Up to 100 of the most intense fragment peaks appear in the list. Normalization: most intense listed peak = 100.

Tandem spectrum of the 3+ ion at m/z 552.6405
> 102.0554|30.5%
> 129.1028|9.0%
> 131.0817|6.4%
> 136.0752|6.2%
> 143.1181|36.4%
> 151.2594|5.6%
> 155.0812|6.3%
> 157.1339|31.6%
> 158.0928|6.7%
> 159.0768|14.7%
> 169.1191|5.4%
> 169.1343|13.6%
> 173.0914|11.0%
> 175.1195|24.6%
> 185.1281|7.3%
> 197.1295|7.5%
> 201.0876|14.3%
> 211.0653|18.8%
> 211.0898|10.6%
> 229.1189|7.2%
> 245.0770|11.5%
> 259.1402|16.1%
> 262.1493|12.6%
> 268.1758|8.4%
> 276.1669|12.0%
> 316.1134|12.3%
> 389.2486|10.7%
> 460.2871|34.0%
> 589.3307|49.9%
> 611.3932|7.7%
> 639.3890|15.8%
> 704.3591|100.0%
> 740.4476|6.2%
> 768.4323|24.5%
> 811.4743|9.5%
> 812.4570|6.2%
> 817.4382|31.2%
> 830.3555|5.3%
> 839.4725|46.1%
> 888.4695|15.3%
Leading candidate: KRPVSAEAIDEAITR - confident, 99%
Chemical formula: C70H122N22O24; Precursor mass error: -0.3 ppm; Matched intensity: 82%; Cleavages seen: 9 of 14; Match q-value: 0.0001; Residues the ladder does not order: K1-A6
Fragment ions: 175.12 [y1], 276.17 [y2], 389.25 [y3], 460.29 [y4], 589.33 [y5], 704.36 [y6], 817.44 [y7], 888.47 [y8], 639.39 [b6], 768.43 [b7], 839.47 [b8], 158.09 [y1-17], 259.14 [y2-17], 268.18 [b2-17], 611.39 [a6], 811.47 [a8], 131.08 [int SA-28], 157.13 [int AI-28], 159.08 [int SA], 169.13 [int PV-28], 173.09 [int AE-28], 185.13 [int AI], 197.13 [int PV], 201.09 [int AE], 229.12 [int ID], 245.08 [int DE], 316.11 [int DEA], 102.06 [Imm-E]

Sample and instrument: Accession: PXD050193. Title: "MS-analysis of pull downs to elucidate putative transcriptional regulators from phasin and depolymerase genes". Sample species: Cupriavidus necator H16. Conditions of this sample: strain: Re2058/pCB113 (derived from H16); material: promoter pull-down eluate from crude protein extract; medium: mineral salts medium with canola oil and urea; treatment: promoter DNA pull-down. Proteolytic enzyme: trypsin. Note that the instrument was Q Exactive HF. Fragment peaks have been charge-reduced to 1+ wherever their charge could be determined.